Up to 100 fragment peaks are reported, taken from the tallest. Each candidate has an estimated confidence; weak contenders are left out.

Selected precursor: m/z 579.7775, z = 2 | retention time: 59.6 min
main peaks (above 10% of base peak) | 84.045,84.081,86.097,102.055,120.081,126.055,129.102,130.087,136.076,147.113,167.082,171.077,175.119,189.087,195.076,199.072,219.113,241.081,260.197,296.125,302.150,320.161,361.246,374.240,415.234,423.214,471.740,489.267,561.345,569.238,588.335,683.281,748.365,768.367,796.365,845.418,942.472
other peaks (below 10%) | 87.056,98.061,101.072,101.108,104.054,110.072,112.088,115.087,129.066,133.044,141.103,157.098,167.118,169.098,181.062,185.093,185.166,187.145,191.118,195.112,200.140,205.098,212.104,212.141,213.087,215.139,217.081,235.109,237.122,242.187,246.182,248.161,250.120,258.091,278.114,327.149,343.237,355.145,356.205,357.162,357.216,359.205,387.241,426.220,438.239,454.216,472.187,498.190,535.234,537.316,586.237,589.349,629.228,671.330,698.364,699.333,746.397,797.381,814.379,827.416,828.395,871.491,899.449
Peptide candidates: {"ESPPC[Carbamidomethyl]VDNLK": "99%"}
Chemical formula: C48H79N13O18S | Monoisotopic mass: 1157.5387 Da | Precursor error: +1.5 ppm | Explained intensity: 62% | Protein: Calcium uptake protein 1, mitochondrial (MICU1, Q9BPX6) | Order taken from the database: E1-S2
Labelled peaks:
  84.045 immonium E-H2O
  84.081 immonium K-NH3
  86.097 immonium L/I
  87.056 immonium N
  101.108 immonium K
  102.055 a1+
  129.102 y1-H2O+
  130.087 y1-NH3+
  133.044 immonium C(cam)
  147.113 y1+
  157.098 int. SP-CO
  167.082 int. SP-H2O
  167.118 int. PP-CO
  185.093 int. SP
  189.087 a2+
  195.112 int. PP
  199.072 b2-H2O+
  217.081 b2+
  242.187 y2-H2O+
  258.091 int. PC[Carbamidomethyl]
  260.197 y2+
  296.125 b3-H2O+
  355.145 int. PPC[Carbamidomethyl]
  357.216 y3-NH3+
  374.240 y3+
  423.214 y7++
  471.740 y8++
  472.187 int. PC[Carbamidomethyl]VD
  489.267 y4+
  569.238 int. PPC[Carbamidomethyl]VD
  588.335 y5+
  683.281 int. PPC[Carbamidomethyl]VDN
  748.365 y6+
  828.395 y7-NH3+
  845.418 y7+
  942.472 y8+

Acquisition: Sample organism: Homo sapiens. The sample: material: cell line; strain: JHOS2. Fragmentation method: HCD.